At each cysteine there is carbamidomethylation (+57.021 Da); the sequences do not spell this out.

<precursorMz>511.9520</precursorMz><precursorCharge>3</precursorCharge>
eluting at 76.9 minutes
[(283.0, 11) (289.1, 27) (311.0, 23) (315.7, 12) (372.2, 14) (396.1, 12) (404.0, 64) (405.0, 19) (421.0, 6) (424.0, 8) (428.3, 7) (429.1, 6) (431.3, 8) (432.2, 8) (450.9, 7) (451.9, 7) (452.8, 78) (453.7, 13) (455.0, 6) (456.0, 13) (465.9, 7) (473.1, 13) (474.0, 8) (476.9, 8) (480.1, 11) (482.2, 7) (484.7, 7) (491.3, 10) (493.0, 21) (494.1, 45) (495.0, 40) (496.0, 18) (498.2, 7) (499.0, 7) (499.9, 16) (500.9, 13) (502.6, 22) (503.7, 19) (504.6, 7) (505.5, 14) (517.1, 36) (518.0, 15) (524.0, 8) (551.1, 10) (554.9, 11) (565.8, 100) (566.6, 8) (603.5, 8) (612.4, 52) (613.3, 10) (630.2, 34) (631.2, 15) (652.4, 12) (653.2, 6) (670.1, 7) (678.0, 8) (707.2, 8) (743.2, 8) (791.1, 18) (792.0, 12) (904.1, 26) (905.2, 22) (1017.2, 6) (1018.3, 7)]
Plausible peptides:
1. YFPQAAILLLDNR (confident)
Precursor mass error: -0.6 ppm | Share of listed intensity explained: 49% | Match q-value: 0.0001 | Neutral mass: 1532.834 Da
Annotated peaks:
* 565.8 = b10^2+
* 452.8 = b8^2+
* 404.0 = y3
* 612.4 = y11^2+
* 517.1 = y4
* 630.2 = y5
* 289.1 = y2
* 311.0 = b2
* 405.0 = y3 isotope
* 499.9 = y9^2+
* 518.0 = y4 isotope
* 631.2 = y5 isotope
* 372.2 = y6^2+
* 396.1 = b7^2+
* 315.7 = y5^2+
* 283.0 = a2
* 743.2 = y6
* 429.1 = y7^2+

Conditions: Enzymatic digestion was performed using trypsin. Fragmentation | CID. Expect fragment mass errors of up to 0.5 m/z.